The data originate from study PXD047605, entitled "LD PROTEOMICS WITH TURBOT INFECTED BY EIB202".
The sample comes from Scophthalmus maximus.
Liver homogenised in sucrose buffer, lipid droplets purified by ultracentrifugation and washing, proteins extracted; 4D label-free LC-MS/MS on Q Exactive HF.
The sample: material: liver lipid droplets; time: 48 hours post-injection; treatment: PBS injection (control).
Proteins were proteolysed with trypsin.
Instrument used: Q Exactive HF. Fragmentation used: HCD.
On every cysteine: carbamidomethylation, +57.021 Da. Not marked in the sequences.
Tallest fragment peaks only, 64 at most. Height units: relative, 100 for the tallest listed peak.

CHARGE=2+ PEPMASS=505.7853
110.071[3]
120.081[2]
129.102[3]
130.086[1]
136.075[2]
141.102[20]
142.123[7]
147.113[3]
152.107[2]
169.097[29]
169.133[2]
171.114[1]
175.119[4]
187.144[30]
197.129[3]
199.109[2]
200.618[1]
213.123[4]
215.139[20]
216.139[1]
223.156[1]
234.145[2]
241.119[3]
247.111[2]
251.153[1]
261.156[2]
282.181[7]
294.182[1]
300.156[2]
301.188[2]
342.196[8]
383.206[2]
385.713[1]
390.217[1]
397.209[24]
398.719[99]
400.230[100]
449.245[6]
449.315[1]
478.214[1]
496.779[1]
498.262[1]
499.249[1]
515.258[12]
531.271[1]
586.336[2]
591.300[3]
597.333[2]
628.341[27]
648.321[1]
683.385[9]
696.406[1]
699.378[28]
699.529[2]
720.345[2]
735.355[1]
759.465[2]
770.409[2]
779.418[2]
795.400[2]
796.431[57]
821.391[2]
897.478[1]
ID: ITPALDPGAR
How sure: near certain, 99%
Mods: none; Formula: C44H75N13O14; Precursor mass error: +0.4 ppm; Bonds covered: 7 of 9; Termini: one end was not made by the enzyme
Marked peaks:
175.119 y1 +R
400.230 y4 +PGA
515.258 y5 +D
628.341 y6 +L
699.378 y7 +A
796.431 y8 +P
398.719 y8 2+
897.478 y9 +T
449.245 y9 2+
215.139 b2 +IT
383.206 y4-NH3
197.129 b2-H2O
294.182 b3-H2O
187.144 a2
496.779 precursor-H2O 2+
141.102 int. PA-CO
169.097 int. PA
171.114 int. TP-CO
199.109 int. TP
282.181 int. PAL
300.156 int. ALD
397.209 int. PALD